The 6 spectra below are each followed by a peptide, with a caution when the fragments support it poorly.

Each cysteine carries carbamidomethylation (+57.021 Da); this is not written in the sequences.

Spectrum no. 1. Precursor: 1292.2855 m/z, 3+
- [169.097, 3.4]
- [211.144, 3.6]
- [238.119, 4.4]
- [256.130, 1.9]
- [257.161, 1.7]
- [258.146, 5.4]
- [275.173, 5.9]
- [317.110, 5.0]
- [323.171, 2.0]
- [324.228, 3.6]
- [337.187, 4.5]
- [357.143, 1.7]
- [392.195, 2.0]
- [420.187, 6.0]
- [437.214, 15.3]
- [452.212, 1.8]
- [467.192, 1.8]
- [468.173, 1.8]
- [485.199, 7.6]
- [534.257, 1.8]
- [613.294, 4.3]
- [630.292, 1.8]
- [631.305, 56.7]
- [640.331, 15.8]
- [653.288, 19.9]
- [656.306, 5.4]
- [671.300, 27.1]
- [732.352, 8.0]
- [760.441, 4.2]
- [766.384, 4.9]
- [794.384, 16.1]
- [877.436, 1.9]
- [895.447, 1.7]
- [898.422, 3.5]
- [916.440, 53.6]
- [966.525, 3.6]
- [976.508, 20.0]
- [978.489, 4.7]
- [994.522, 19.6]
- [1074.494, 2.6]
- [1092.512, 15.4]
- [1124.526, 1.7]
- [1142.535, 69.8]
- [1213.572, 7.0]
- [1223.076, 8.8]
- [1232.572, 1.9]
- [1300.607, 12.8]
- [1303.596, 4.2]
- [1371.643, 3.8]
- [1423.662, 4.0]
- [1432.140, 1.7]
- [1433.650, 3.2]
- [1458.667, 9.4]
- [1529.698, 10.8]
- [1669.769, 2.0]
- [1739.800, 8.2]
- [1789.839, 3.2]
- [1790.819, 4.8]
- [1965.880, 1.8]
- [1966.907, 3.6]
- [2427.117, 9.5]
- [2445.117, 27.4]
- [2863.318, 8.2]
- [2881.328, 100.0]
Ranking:
* SNDPASVPLLPPGANPPYPSNPYASASAPEPSTPGSDQK (90%)
Modifications: none; Bond coverage: 17 of 38; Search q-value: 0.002; Neutral mass: 3873.835 Da
Fragment assignments:
275.173 → y(2)
534.257 → y(5)
631.305 → y(6)
732.352 → y(7)
916.440 → y(9)
1142.535 → y(11)
1213.572 → y(12)
1300.607 → y(13)
1371.643 → y(14)
1458.667 → y(15)
1529.698 → y(16)
1789.839 → y(18)
2445.117 → y(24)
1223.076 → y(24)^2
2881.328 → y(29)
317.110 → b(3)
485.199 → b(5)
671.300 → b(7)
994.522 → b(10)
257.161 → y(2)-18
258.146 → y(2)-17
613.294 → y(6)-18
898.422 → y(9)-18
1124.526 → y(11)-18
2427.117 → y(24)-18
2863.318 → y(29)-18
467.192 → b(5)-18
468.173 → b(5)-17
653.288 → b(7)-18
976.508 → b(10)-18
966.525 → a(10)
169.097 → int PA
211.144 → int PL
238.119 → int PAS-18
256.130 → int PAS
323.171 → int PPGA
324.228 → int PLL
357.143 → int PGSD
437.214 → int PPGAN
630.292 → int PSNPYA
656.306 → int PPYPSN

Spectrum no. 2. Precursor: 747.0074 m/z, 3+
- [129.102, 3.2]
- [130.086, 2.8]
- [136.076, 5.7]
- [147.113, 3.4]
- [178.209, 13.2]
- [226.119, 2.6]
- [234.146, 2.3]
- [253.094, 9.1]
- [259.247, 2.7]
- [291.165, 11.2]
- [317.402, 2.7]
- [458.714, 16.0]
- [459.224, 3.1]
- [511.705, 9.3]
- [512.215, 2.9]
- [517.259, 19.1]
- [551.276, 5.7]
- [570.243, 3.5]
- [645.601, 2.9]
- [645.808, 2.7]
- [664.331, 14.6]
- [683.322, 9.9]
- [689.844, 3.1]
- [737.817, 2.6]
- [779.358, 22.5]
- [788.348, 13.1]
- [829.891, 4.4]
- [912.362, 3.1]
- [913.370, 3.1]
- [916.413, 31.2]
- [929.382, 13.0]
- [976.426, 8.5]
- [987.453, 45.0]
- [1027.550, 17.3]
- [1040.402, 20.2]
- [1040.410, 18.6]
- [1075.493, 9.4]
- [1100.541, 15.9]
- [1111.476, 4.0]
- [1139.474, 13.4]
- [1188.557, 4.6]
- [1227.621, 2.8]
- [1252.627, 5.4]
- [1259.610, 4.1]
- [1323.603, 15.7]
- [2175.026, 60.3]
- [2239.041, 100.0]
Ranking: no peptide assigned
Neutral mass: 2238.000 Da

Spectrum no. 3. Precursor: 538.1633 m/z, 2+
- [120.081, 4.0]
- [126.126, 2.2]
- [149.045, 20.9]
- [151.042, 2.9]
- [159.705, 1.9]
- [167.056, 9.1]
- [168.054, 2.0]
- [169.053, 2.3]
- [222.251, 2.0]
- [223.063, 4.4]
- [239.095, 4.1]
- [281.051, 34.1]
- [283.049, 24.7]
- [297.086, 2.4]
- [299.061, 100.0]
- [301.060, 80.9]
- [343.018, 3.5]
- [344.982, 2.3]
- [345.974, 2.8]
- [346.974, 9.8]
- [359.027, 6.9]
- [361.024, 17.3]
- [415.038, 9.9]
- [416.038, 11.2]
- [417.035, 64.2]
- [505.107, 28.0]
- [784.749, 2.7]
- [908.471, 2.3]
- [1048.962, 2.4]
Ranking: no peptide assigned
Neutral mass: 1074.312 Da

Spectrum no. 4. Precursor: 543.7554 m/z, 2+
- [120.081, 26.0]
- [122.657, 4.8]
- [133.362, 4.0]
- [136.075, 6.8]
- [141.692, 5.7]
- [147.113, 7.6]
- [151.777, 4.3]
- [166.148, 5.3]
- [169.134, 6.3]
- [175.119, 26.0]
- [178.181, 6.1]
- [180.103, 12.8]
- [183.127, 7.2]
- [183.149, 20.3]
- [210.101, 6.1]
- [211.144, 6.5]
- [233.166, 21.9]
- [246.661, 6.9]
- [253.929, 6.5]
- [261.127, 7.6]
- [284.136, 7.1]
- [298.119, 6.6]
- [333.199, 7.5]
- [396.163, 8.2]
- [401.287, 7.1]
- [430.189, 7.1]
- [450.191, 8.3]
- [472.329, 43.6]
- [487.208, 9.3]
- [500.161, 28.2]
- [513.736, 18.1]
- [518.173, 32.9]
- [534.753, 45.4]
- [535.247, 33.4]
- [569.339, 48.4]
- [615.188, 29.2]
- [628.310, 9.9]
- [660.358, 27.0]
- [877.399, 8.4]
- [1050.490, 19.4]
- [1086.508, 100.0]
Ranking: no confident match
Neutral mass: 1085.496 Da

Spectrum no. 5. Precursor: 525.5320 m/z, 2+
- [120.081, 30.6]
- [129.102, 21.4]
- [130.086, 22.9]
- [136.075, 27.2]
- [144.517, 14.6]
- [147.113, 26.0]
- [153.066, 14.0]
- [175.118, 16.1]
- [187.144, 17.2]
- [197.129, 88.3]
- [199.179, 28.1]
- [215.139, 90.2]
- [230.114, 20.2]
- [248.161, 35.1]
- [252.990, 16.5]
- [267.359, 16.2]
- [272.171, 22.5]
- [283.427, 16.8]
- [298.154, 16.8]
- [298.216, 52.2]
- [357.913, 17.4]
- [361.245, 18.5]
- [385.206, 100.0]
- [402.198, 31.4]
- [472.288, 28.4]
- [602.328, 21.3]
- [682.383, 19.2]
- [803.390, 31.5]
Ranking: unknown
Neutral mass: 1049.049 Da

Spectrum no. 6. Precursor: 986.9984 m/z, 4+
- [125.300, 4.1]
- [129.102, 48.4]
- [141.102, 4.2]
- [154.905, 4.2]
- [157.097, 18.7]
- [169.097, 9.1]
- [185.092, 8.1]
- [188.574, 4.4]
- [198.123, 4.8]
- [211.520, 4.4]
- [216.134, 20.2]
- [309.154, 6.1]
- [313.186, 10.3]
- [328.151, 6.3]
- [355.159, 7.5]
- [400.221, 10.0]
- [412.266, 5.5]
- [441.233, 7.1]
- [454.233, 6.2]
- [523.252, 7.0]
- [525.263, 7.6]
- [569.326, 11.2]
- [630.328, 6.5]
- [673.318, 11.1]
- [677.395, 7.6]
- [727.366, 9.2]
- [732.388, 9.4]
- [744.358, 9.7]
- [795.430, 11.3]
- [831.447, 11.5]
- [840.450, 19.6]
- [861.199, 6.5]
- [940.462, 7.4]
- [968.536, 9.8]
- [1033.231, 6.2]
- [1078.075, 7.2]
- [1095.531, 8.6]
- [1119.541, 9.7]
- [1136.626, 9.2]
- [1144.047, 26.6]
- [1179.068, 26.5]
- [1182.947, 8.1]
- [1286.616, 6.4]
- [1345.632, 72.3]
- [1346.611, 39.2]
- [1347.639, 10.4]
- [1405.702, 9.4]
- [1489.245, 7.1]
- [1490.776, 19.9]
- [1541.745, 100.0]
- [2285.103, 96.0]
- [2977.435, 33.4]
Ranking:
* SPSKPTELKPAPAADVAPTQSDSKPVPESANDSQLQEK (90%)
Modifications: none; Bond coverage: 13 of 37; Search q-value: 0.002; Neutral mass: 3943.964 Da
Fragment assignments:
732.388 → y(6)
1119.541 → y(10)
1345.632 → y(12)
673.318 → y(12)^2
1541.745 → y(14)
2285.103 → y(21)
2977.435 → y(29)
1489.245 → y(29)^2
185.092 → b(2)
400.221 → b(4)
727.366 → b(7)
840.450 → b(8)
968.536 → b(9)
1136.626 → b(11)
1490.776 → b(15)
795.430 → b(16)^2
129.102 → y(1)-18
1347.639 → y(26)-18^2
157.097 → a(2)
141.102 → int PA-28
169.097 → int PA
198.123 → int SK-18
216.134 → int SK
313.186 → int PSK
328.151 → int PTE
441.233 → int PTEL
454.233 → int PAADV
523.252 → int PAPAAD

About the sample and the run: The study's record names Spodoptera frugiperda and Trichoplusia ni. Digestion of the proteins employed trypsin. Multiply charged fragments may be listed at their singly charged m/z, since the data were charge-deconvoluted.